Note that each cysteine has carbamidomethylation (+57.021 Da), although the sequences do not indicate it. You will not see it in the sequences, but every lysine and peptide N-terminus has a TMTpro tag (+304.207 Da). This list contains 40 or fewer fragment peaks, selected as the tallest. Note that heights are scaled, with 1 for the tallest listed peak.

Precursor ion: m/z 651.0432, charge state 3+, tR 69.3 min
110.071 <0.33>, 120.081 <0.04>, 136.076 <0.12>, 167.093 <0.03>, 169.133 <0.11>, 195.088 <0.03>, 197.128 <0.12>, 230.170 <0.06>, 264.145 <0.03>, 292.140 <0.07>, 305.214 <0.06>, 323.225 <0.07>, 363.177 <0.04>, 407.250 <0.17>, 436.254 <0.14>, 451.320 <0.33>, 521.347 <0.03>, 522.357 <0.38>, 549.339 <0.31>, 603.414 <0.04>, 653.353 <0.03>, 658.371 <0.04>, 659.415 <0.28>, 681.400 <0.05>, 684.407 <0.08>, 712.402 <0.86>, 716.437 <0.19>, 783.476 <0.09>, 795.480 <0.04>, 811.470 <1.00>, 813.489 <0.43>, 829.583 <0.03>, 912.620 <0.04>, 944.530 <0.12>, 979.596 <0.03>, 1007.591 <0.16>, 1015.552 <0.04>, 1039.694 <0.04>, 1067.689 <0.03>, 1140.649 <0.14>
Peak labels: immonium H 110.07 | immonium Y 136.08 | internal GH-28 167.09 | internal VP-28 169.13 | internal GH 195.09 | internal VP 197.13 | internal PGH 292.14 | tag ion 305.21 | internal PGHA 363.18 | y5^2 407.25 | b1 436.25 | y1 451.32 | a2 521.35 | y2 522.36 | b2 549.34 | y3 659.42 | a3 684.41 | b3 712.40 | y4 716.44 | a4 783.48 | b4 811.47 | y5 813.49 | y6 944.53 | a6 979.60 | b6 1007.59 | y8 1140.65
Candidate sequences:
1. MLYVPVMPGHAK (0.99)
Mods: only the fixed ones; Formula: C78[13C]14H149N17[15N]4O20S2; Precursor mass error: -0.1 ppm; Intensity explained: 91%; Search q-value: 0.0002; Source protein: Ubiquitin-like modifier activating enzyme 6 (Uba6, A0ABK0LTY5); Protein positions: 1256-1267; Protein's organism: Rattus norvegicus

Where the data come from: Taxon: Rattus norvegicus. Sample details: material: hippocampus; time: young adult (8 weeks old at start); tmt mix: ethanol gavage and water gavage rats; fraction: 24. Protein digestion was performed with trypsin. For these measurements the instrument was Q Exactive HF.